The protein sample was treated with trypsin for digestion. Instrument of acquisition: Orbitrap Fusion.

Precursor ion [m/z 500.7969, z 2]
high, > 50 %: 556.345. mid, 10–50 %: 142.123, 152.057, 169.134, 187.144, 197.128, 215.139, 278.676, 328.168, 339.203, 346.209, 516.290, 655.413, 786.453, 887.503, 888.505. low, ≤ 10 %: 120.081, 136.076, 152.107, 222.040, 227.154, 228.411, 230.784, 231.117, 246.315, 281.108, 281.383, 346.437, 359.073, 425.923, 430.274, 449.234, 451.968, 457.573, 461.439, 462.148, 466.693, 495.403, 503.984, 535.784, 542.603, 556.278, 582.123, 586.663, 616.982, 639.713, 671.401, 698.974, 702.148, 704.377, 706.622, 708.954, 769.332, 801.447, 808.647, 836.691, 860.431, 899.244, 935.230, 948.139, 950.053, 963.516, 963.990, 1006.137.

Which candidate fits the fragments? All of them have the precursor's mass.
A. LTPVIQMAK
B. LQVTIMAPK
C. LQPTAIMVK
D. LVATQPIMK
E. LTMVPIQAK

Answer: E (LTMVPIQAK). Matched ions (b and y): 3 for A, 1 for B, 2 for C, 1 for D and 7 for E.

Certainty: almost certain, 99%
Peak assignments:
346.21	y3
556.35	y5
278.68	y5 2+
655.41	y6
786.45	y7
887.50	y8
215.14	b2
197.13	b2-H2O
328.17	b3-H2O
187.14	a2
231.12	internal-MV
339.20	internal-PIQ
888.51	y8 isotope